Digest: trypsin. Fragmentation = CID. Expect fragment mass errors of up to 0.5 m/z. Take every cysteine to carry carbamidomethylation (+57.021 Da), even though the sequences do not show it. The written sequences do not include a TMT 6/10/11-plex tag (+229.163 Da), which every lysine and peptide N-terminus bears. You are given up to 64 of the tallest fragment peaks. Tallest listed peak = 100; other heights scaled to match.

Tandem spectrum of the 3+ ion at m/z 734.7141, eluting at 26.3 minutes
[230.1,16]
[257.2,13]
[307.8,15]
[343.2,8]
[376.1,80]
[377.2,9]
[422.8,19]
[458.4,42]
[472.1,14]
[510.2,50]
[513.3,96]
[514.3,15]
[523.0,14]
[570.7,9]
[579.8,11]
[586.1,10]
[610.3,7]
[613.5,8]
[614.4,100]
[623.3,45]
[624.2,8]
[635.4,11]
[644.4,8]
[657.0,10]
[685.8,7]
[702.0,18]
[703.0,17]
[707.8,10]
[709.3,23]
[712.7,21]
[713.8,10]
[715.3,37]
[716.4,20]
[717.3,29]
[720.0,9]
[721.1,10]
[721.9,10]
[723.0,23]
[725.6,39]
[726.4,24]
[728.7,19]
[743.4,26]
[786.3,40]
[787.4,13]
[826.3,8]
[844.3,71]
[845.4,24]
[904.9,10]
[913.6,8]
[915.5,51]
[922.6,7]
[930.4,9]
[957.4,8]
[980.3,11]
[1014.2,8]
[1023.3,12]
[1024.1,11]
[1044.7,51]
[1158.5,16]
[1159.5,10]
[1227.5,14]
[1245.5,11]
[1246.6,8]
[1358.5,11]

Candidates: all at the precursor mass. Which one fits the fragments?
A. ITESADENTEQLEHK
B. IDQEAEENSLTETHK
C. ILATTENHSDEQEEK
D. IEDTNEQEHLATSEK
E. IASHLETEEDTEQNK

Candidate B.

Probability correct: 99%
Fragment assignments:
ion	m/z
y2++	257.2
y3++	307.8
b1+	343.2
y1+	376.1
y1+ M+1	377.2
y5++	422.8
b2+	458.4
y2+	513.3
y2+ M+1	514.3
y7++ or b7++	523.0
b8-H2O++ or y8-H2O++	570.7
y8++ or b8++	579.8
b3+	586.1
y3+	614.4
b9++	623.3
y9++	644.4
y10++	709.3
b4+	715.3
b4+ M+1	716.4
precursor-H2O+++	728.7
y4+	743.4
b5+	786.3
b5+ M+1	787.4
y5+	844.3
b14-H2O++	904.9
b6+	915.5
y14++	930.4
y6+	957.4
y7+	1044.7
b8+ or y8+	1158.5
b9+	1245.5
b9+ M+1	1246.6
b10+	1358.5